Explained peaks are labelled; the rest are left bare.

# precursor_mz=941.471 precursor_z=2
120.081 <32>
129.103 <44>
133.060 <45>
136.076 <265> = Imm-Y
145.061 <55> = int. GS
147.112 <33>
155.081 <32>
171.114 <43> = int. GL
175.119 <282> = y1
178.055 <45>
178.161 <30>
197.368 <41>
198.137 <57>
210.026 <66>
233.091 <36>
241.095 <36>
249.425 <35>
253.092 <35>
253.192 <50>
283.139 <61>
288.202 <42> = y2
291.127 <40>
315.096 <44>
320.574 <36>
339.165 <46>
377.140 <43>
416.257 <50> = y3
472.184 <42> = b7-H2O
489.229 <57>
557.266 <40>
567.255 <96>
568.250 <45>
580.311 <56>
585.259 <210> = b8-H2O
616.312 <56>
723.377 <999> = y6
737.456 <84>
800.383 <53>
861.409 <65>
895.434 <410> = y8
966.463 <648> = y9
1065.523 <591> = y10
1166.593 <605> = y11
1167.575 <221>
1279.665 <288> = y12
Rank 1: GGSSGSGLLTVAGDGSYQLR
Reliability: 0.90
PTMs: none
Elemental formula: C78H128N24O30
Theoretical neutral mass: 1880.9228 Da
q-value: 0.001
Observed mass: 1880.927 Da

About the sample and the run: Digestion was done with trypsin. Measured on Q Exactive HF.